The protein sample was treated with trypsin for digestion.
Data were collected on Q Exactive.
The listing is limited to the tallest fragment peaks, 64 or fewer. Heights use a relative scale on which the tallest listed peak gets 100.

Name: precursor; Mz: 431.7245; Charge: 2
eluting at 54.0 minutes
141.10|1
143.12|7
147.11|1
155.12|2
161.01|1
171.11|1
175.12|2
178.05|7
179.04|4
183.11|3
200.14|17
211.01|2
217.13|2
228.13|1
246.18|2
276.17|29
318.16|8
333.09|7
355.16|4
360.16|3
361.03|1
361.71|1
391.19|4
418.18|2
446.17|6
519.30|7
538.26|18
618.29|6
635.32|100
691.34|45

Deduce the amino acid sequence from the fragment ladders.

The precursor, m/z 431.7245 with charge state 2+, has neutral mass 861.434 Da.

y series, C-terminal residue first, counted from water plus a proton (19.018):
y1 175.12: +156.10 = R
y2 276.17: +101.05 = T
y3 391.19: +115.02 = D
y4 538.26: +147.07 = F
y5 635.32: +97.06 = P
MH+ - last y ion: 227.12 = a gap (could be A + R, or L/I + N, or Q + V, in either order)

Partial sequence: (227.12 Da)PFDTR.

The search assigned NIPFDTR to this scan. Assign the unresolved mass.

NI accounts for the 227.12 gap (calc. 227.127).
Peptide mass: 861.434 Da (calculated).

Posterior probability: 99%
Fragment ions: 175.12 y_1+, 200.14 a_2+, 228.13 b_2+, 276.17 y_2+, 318.16 y_5++, 360.16 internal-PFD, 391.19 y_3+, 538.26 y_4+, 618.29 y_5-NH3+, 635.32 y_5+